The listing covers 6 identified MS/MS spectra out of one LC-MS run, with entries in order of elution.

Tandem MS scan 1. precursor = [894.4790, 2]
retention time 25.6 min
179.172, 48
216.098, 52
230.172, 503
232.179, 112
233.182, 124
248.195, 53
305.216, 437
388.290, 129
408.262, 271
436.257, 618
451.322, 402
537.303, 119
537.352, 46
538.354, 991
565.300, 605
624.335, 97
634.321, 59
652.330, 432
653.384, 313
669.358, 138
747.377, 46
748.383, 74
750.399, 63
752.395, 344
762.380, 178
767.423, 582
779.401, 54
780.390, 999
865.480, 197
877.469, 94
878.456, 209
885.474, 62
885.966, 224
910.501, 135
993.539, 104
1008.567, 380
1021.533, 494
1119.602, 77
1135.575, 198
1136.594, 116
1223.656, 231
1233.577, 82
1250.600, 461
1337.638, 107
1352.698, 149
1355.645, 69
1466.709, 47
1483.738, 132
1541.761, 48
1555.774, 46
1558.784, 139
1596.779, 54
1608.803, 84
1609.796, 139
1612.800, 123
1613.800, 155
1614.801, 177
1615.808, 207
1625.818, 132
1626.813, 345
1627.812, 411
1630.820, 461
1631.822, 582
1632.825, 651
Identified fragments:
  451.322 y1 +K(+304.21)
  538.354 y2 +S
  653.384 y3 +D
  767.423 y4 +N
  1008.567 y6 +LQ
  1223.656 y8 +SQ
  1352.698 y9 +E
  436.257 b1 +(+304.21)-M
  565.300 b2 +E
  652.330 b3 +S
  780.390 b4 +Q
  1021.533 b6 +LQ
  1135.575 b7 +N
  1250.600 b8 +D
  1337.638 b9 +S
  750.399 y4-NH3
  877.469 y5-H2O
  878.456 y5-NH3
  1119.602 y7-NH3
  634.321 b3-H2O
  762.380 b4-H2O
  1233.577 b8-NH3
  408.262 a1
  537.303 a2
  624.335 a3
  752.395 a4
  993.539 a6
  885.474 prec-H2O(2+)
  885.966 prec-NH3(2+)
  216.098 internal SQ
  305.216 intact tag
Ranked matches:
* (+304.21)-MESQLQNDSK(+304.21) (very high, 99%)
Molecular formula: C62[13C]14H128N16[15N]4O26S
Calculated mass: 1786.9380 Da
Explained intensity: 62%

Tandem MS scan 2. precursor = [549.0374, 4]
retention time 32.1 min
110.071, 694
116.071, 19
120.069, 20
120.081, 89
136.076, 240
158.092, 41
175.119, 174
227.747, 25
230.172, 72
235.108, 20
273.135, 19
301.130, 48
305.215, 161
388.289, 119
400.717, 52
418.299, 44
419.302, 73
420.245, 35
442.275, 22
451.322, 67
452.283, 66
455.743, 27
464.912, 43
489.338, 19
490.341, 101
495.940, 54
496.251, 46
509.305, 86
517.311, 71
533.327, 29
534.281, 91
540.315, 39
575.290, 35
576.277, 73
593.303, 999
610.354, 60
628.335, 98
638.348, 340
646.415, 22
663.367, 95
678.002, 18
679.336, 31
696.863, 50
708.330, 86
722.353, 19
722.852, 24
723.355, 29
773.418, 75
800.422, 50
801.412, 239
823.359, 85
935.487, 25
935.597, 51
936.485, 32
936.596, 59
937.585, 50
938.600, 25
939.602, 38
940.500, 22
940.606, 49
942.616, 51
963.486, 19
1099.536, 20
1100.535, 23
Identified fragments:
  175.119 y1 +R
  496.251 y4 +SSF
  593.303 y5 +P
  708.330 y6 +D
  823.359 y7 +D
  628.335 y8(2+) +K(+304.21)
  696.863 y9(2+) +H
  464.912 y9(3+)
  452.283 b1 +(+304.21)-F
  509.305 b2 +G
  638.348 b3 +E
  801.412 b4 +Y
  495.940 b7(3+) +HK(+304.21)D
  534.281 b8(3+) +D
  158.092 y1-NH3
  575.290 y5-H2O
  576.277 y5-NH3
  610.354 a3
  773.418 a4
  235.108 internal SF
  273.135 internal YH-CO
  301.130 internal YH
  663.367 internal K(+304.21)DD
  800.422 internal HK(+304.21)DD
  110.071 imm(H)
  120.081 imm(F)
  136.076 imm(Y)
  305.215 intact tag
Ranked matches:
* (+304.21)-FGEYHK(+304.21)DDPSSFR (very high, 99%)
Molecular formula: C87[13C]14H147N21[15N]4O29
Calculated mass: 2192.1148 Da
Explained intensity: 74%

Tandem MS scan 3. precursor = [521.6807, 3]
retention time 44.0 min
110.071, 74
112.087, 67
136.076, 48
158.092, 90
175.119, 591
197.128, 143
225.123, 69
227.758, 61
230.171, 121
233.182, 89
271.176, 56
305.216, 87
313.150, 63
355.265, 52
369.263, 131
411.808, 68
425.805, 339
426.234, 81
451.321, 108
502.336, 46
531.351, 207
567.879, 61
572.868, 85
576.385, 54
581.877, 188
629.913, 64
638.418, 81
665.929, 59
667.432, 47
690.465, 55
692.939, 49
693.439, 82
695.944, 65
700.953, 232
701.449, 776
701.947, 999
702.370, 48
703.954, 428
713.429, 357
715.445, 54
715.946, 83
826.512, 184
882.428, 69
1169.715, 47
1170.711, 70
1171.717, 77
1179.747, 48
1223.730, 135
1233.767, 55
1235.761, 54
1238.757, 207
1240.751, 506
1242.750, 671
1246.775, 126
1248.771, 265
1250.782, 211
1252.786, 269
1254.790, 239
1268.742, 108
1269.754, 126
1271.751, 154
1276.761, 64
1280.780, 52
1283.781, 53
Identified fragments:
  175.119 y1 +R
  502.336 y4 +TLL
  713.429 y6 +PN
  826.512 y7 +L
  369.263 b1(2+) +(+304.21)-K(+304.21)
  425.805 b2(2+) +L
  531.351 b4(2+) +PN
  581.877 b5(2+) +T
  638.418 b6(2+) +L
  158.092 y1-NH3
  271.176 y2-NH3
  572.868 b5-H2O(2+)
  629.913 b6-NH3(2+)
  313.150 internal PNT
  426.234 internal LPNT
  112.087 imm(R-NH3)
  305.216 intact tag
Ranked matches:
* (+304.21)-K(+304.21)LPNTLLR (very high, 99%)
Molecular formula: C59[13C]14H129N15[15N]4O17
Calculated mass: 1562.0165 Da
Explained intensity: 27%

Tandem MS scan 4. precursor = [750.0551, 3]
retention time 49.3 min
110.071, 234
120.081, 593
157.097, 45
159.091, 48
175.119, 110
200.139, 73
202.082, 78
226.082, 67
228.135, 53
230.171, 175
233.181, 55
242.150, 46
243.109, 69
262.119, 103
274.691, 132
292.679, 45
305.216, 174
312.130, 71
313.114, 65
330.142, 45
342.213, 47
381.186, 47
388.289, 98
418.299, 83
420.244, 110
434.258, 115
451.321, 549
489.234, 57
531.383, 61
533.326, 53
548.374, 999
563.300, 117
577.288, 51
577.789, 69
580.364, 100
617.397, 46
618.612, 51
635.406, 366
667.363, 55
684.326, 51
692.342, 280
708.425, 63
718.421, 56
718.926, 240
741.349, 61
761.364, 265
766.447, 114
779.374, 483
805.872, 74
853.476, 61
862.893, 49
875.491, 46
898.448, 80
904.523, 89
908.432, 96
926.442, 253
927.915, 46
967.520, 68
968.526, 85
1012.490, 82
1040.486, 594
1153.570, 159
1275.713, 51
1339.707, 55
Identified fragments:
  451.321 y1 +K(+304.21)
  548.374 y2 +P
  274.691 y2(2+)
  635.406 y3 +S
  766.447 y4 +M
  853.476 y5 +S
  967.520 y6 +N
  434.258 b1 +(+304.21)-E
  563.300 b2 +E
  692.342 b3 +E
  779.374 b4 +S
  926.442 b5 +F
  1040.486 b6 +N
  1153.570 b7 +I
  617.397 y3-H2O
  761.364 b4-H2O
  908.432 b5-H2O
  898.448 a5
  1012.490 a6
  200.139 internal NI-CO
  202.082 internal NS
  228.135 internal NI
  242.150 internal IQ
  243.109 internal QN
  262.119 internal FN
  312.130 internal QNS-H2O
  330.142 internal QNS
  120.081 imm(F)
  305.216 intact tag
Ranked matches:
* (+304.21)-EEESFNIQNSMSPK(+304.21) (very high, 99%)
Molecular formula: C84[13C]14H156N20[15N]4O33S
Calculated mass: 2247.1338 Da
Explained intensity: 70%

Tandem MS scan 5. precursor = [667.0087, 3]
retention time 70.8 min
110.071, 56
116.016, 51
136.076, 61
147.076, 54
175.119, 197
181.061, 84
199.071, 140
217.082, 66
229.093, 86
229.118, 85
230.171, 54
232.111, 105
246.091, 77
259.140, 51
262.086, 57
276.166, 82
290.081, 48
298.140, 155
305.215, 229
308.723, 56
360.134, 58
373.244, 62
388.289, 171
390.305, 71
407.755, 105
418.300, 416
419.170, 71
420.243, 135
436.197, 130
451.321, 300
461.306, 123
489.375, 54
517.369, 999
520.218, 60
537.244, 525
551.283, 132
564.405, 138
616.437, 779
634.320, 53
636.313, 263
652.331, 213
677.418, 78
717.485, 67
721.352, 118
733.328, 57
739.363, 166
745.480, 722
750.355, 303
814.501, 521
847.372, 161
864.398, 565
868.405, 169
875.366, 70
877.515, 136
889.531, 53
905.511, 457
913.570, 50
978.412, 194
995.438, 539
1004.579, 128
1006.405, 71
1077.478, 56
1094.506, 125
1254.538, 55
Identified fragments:
  175.119 y1 +R
  276.166 y2 +T
  436.197 y3 +C(+57.02)
  537.244 y4 +T
  636.313 y5 +V
  750.355 y6 +N
  864.398 y7 +N
  995.438 y8 +M
  1094.506 y9 +V
  1254.538 y10 +C(+57.02)
  418.300 b1 +(+304.21)-L
  517.369 b2 +V
  616.437 b3 +V
  745.480 b4 +E
  905.511 b5 +C(+57.02)
  1004.579 b6 +V
  259.140 y2-NH3
  419.170 y3-NH3
  520.218 y4-NH3
  733.328 y6-NH3
  847.372 y7-NH3
  978.412 y8-NH3
  1077.478 y9-NH3
  390.305 a1
  489.375 a2
  717.485 a4
  877.515 a5
  229.093 internal NN
  229.118 internal VE
  246.091 internal MN
  262.086 internal TC(+57.02)
  290.081 internal EC(+57.02)
  360.134 internal MNN
  305.215 intact tag
Ranked matches:
* (+304.21)-LVVEC(+57.02)VMNNVTC(+57.02)TR (very high, 99%)
Molecular formula: C76[13C]7H144N22[15N]2O26S3
Calculated mass: 1998.0021 Da
Explained intensity: 69%

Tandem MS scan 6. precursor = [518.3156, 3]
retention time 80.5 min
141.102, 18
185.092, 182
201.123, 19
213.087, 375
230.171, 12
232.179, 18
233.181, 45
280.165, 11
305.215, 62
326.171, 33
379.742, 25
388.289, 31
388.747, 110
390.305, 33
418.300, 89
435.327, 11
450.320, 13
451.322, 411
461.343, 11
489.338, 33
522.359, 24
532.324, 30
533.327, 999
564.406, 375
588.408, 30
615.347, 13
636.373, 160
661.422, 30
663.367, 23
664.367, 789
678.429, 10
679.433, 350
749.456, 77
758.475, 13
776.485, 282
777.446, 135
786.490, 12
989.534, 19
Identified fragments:
  451.322 y1 +K(+304.21)
  564.406 y2 +L
  679.433 y3 +D
  776.485 y4 +P
  388.747 y4(2+)
  418.300 b1 +(+304.21)-L
  533.327 b2 +D
  664.367 b3 +M
  777.446 b4 +I
  989.534 b6 +PD
  661.422 y3-H2O
  758.475 y4-H2O
  379.742 y4-H2O(2+)
  390.305 a1
  636.373 a3
  749.456 a4
  185.092 internal PD-CO
  213.087 internal PD
  326.171 internal IPD
  305.215 intact tag
Ranked matches:
* (+304.21)-LDMIPDLK(+304.21) (very high, 99%)
Molecular formula: C58[13C]14H123N11[15N]4O19S
Calculated mass: 1551.9191 Da
Explained intensity: 93%

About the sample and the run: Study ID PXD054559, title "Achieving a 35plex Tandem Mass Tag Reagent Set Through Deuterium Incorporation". The sample was obtained from Homo sapiens. The sample: material: cells. Peptides were generated by digestion with trypsin. The fragmentation method was HCD.